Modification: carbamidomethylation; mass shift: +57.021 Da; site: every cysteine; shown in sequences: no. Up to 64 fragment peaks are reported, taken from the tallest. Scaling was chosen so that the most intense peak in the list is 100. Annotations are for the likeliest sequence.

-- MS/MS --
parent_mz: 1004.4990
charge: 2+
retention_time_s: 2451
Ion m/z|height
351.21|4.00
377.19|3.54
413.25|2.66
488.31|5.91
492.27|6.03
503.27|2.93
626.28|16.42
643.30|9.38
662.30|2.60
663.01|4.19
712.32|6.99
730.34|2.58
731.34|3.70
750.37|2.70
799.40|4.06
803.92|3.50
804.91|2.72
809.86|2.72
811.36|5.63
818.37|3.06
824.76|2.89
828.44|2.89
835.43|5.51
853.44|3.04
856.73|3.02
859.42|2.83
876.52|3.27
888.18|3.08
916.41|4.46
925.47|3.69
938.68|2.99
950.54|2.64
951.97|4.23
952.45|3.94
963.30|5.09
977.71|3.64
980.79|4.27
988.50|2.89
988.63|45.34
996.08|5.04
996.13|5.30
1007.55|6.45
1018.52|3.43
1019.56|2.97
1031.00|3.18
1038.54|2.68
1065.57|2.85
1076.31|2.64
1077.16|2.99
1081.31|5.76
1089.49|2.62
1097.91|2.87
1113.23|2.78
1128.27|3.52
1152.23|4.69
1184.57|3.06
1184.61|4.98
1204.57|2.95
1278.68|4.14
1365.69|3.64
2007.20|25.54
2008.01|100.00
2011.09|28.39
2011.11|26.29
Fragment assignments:
b6-NH3 626.28
b6 643.30
b7-H2O 712.32
y4 488.31
b9 916.41
y11 1278.68
y16^2+ 925.47
y12 1365.69
y14^2+ 803.92
b7 730.34
Shortlist:
1) ASQDQLSDASQEFIDILK [0.90]
Formula: C86H138N22O33
Calculated monoisotopic mass: 2006.9797 Da
Error: +1.9 ppm
Matched intensity: 13%
Protein: Ankyrin repeat domain-containing protein 26 (Ankrd26, Q811D2)
Protein's organism: Mus musculus
Precursor neutral mass: 2006.983 Da
Order taken from the database: A1-S2, Q3-D4, Q5-L6, D8-A9, S10-I14, D15-K18

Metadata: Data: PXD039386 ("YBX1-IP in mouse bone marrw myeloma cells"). The biological material was derived from Mus musculus. Digestion of the proteins employed trypsin. Instrument used: Q Exactive HF. Fragmentation used: CID.